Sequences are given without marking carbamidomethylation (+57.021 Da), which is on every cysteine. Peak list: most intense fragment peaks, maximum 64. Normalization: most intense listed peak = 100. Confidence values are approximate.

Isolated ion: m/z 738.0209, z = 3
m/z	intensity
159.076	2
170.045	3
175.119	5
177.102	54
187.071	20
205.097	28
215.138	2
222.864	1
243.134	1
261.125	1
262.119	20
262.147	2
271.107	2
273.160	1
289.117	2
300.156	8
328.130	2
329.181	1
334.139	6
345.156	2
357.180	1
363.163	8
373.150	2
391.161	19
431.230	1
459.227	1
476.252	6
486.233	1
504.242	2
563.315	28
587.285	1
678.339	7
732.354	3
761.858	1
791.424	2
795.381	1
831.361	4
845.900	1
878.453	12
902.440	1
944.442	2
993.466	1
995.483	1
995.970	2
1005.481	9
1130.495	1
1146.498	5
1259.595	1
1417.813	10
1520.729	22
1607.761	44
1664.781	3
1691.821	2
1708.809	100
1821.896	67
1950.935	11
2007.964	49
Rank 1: GFGEITSGGQREDSIDSITSR
Certainty: 0.99
Formula: C90H146N28O37 | Calculated mass: 2211.0404 Da | Explained intensity: 89% | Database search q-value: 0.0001 | Source protein: Asparagine--tRNA ligase (asnS, A0A060HUY8)
What each peak is: 159.08 int. GE-CO, 175.12 y1, 177.10 a2, 187.07 int. GE, 205.10 b2, 215.14 int. IT, 243.13 int. EI, 262.12 b3, 262.15 y2, 273.16 y5-H2O++, 300.16 int. GEI, 334.14 int. FGE, 363.16 a4, 373.15 b4-H2O, 391.16 b4, 476.25 a5, 486.23 b5-H2O, 504.24 b5, 563.32 y5, 587.29 b6-H2O, 678.34 y6, 732.35 y13++, 791.42 y7, 795.38 y15-H2O++, 845.90 y16-H2O++, 878.45 y8, 902.44 y17-H2O++, 995.48 y19-H2O++, 995.97 y19-NH3++, 1520.73 y14, 1607.76 y15, 1708.81 y16, 1821.90 y17, 2007.96 y19

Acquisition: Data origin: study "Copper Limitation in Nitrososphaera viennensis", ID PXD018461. The specimen is from Nitrososphaera viennensis EN76. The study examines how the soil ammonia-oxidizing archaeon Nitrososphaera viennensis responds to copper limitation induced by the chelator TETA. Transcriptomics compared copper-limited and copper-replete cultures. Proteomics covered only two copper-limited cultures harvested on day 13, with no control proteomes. Conditions of this sample: strain: EN76; material: cells; treatment: copper limitation (TETA chelator); time: 13 days; extract: TRIzol protein extract. The peptides result from digestion with trypsin. MS instrument: Q Exactive Plus. Charge deconvolution was applied to those fragments whose charge was readable.